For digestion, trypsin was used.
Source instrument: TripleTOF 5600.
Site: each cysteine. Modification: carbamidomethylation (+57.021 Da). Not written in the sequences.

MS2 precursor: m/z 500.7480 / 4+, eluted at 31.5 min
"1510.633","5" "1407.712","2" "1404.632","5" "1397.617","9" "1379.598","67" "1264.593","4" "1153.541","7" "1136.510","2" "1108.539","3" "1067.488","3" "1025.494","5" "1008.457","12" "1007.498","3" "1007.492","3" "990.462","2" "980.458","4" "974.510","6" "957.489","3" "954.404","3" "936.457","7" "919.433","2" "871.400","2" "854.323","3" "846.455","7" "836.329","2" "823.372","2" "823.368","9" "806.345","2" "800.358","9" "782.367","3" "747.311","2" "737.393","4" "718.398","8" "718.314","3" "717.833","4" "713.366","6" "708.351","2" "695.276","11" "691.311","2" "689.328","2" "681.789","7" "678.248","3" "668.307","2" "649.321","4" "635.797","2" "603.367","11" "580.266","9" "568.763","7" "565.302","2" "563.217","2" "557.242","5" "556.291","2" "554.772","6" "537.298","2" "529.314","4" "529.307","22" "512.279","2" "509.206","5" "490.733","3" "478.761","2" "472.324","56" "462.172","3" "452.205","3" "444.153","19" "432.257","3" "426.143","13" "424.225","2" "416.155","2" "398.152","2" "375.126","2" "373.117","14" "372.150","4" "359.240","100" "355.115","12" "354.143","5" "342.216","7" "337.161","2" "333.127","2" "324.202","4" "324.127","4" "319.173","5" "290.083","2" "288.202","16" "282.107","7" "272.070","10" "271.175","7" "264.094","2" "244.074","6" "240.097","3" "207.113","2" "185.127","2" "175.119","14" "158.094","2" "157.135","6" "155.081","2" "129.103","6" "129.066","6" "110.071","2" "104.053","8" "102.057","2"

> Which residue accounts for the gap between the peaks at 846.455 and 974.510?
Spacing 128.055 -> glutamine (Q), residue mass 128.059.

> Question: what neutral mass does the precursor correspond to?
1998.963 Da, obtained as 4 × (m/z − 1.00728).

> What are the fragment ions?
y3 (359.240); b12-18 (1379.598); y4 (472.324); b4-18 (444.153); y2 (288.202); b3-18 (373.117); y1 (175.119); b9-18 (1008.457); y5 (603.367); b2-18 (272.070); b12 (1397.617); b7-18 (800.358); y6 (718.398); Imm-M (104.053); y2-17 (271.175); b10-18^2+ (568.763); y7 (846.455); y3-17 (342.216); y8 (974.510); int. AL-28 (157.135); y12^2+ (713.366); b13-18 (1510.633); b5-18 (557.242); int. QQD (372.150); y11^2+ (649.321); b11-18 (1264.593); y8-17 (957.489); b4 (462.172); int. AL (185.127); y9^2+ (556.291); y8-18^2+ (478.761); int. AHQ (337.161); b10-18 (1136.510); b8-18 (871.400); a1 (102.057); Imm-H (110.071); b2 (290.083); int. CTA (333.127); y12-18 (1407.712); y1-17 (158.094)

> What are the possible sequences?
ECTALKDAHQQDMIALR (confident, 99%)

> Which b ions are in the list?
b2, b4 and b12.

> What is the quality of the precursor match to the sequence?
The deviation from the calculated m/z of 500.7477 is +0.7 ppm.